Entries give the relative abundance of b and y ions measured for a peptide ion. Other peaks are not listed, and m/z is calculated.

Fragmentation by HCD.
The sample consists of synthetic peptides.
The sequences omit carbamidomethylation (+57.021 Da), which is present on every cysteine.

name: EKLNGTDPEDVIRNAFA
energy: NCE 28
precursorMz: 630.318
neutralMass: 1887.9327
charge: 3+
mz: [237.123,258.145,371.229,485.272,550.249,566.293,578.305,691.389,734.376,758.368,790.457,791.397,826.916,900.450,905.484,1034.526,1099.490,1198.559]
i: [35,4,6,4,9,16,20,36,11,38,14,34,100,22,30,4,12,5]
ion: ["y2","b2","b3","b4","b10^2","y10^2","y5","y6","b13^2","b7","y7","b14^2","b15^2","b16^2","y8","y9","b10","b11"]

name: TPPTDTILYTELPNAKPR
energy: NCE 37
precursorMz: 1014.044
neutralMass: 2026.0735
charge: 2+
mz: [175.119,199.108,272.172,296.160,512.235,682.399,795.484,924.526,963.520,1025.574,1188.637,1301.721,1414.805,1515.853,1556.784,1630.880,1731.928,1828.980]
i: [5,55,20,20,25,66,42,25,46,69,100,95,18,23,6,13,5,26]
ion: ["y1","b2","y2","b3","b5","y6","y7","y8","y17^2","y9","y10","y11","y12","y13","b14","y14","y15","y16"]

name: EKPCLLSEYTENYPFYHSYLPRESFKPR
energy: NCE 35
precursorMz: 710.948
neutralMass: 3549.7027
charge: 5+
mz: [175.119,255.141,258.145,272.172,506.272,508.785,565.327,609.649,611.295,628.312,634.367,642.000,646.859,690.375,696.355,734.369,741.396,758.905,763.410,777.383,828.428,840.436,913.970,957.471,962.497,1044.029,1101.050]
i: [23,3,8,8,9,8,5,4,4,5,6,45,8,35,12,3,7,38,5,3,7,27,18,7,100,8,9]
ion: ["y1","y6^3","b2","y2","y12^3","y8^2","y9^2","y14^3","b10^2","b5","y5","y15^3","y10^2","y11^2","y16^3","y17^3","b6","y12^2","y6","y18^3","b7","y13^2","y14^2","b8","y15^2","y16^2","y17^2"]

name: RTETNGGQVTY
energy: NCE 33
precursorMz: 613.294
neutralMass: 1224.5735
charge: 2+
mz: [182.081,258.156,283.129,301.648,330.159,358.670,382.197,387.199,422.699,472.233,488.246,522.757,602.289,659.311,716.332,844.391,943.459,1044.507]
i: [32,1,55,1,7,12,2,5,7,6,4,19,11,10,23,100,49,10]
ion: ["y1","b2","y2","b5^2","b6^2","b7^2","y3","b3","b8^2","b9^2","b4","b10^2","b5","b6","b7","b8","b9","b10"]

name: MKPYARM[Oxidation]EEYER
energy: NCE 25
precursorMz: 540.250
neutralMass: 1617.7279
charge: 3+
mz: [175.119,260.143,304.162,357.195,467.225,512.241,514.727,520.259,550.245,576.762,596.267,631.777,658.294,680.304,722.815,744.351,872.345]
i: [1,8,1,1,1,1,1,1,1,1,1,2,1,100,1,2,1]
ion: ["y1","b2","y2","b3","y3","b8^2","y7^2","b4","y8^2","b9^2","y4","y9^2","b10^2","y10^2","b11^2","y11^2","y6"]

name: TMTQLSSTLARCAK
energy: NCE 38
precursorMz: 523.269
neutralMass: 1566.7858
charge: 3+
mz: [147.113,218.150,233.095,334.143,359.705,378.181,410.229,453.745,497.261,534.282,553.803,605.319,617.832,668.356,718.403,819.451,906.483,993.515,1106.599]
i: [46,8,41,5,5,7,14,22,51,19,45,48,13,32,39,36,54,100,57]
ion: ["y1","y2","b2","b3","y6^2","y3","y7^2","y8^2","y9^2","y4","y10^2","y5","y11^2","y12^2","y6","y7","y8","y9","y10"]

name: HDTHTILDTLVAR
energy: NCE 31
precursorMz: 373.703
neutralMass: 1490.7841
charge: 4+
mz: [175.119,246.104,246.156,253.093,296.627,345.224,353.169,409.711,458.309,467.225,491.200,592.247,705.331]
i: [43,9,39,7,31,100,21,14,8,27,10,12,10]
ion: ["y1","b4^2","y2","b2","b5^2","y3","b6^2","b7^2","y4","b8^2","b4","b5","b6"]

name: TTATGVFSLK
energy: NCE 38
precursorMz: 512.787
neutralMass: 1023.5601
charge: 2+
mz: [147.113,203.103,260.197,274.140,347.229,494.297,593.366,650.387,751.435,822.472,923.520]
i: [61,68,42,5,90,100,18,79,94,90,12]
ion: ["y1","b2","y2","b3","y3","y4","y5","y6","y7","y8","y9"]

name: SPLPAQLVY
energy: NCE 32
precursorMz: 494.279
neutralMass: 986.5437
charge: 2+
mz: [182.081,185.092,281.150,298.176,395.229,466.266,594.325,690.382,707.409,806.477]
i: [100,6,12,6,6,12,71,13,48,8]
ion: ["y1","b2","y2","b3","b4","b5","b6","y6","b7","b8"]

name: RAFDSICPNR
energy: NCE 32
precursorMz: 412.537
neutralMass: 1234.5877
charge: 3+
mz: [175.119,193.611,228.146,273.626,289.162,375.214,386.215,474.224,490.241,546.245,577.273,659.329,690.357,850.388]
i: [34,7,4,7,8,9,100,1,68,73,86,4,22,1]
ion: ["y1","y3^2","b2","y4^2","y2","b3","y3","b8^2","b4","y4","b5","y5","b6","b7"]

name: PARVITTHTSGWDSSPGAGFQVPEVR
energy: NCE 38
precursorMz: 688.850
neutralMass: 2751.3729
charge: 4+
mz: [169.097,175.119,250.645,274.187,403.230,489.280,500.283,501.772,532.796,537.351,561.307,578.809,599.351,654.346,711.860,727.410,739.446,755.376,798.892,874.478,931.500,939.958,1059.558,1077.522]
i: [23,39,8,42,10,7,100,5,5,9,16,9,33,12,25,34,6,14,12,11,23,8,14,6]
ion: ["b2","y1","y4^2","y2","y3","b9^2","y4","y9^2","b10^2","b5","b11^2","y11^2","y5","b12^2","b13^2","y6","b7","b14^2","b15^2","y7","y8","b19^2","y10","b21^2"]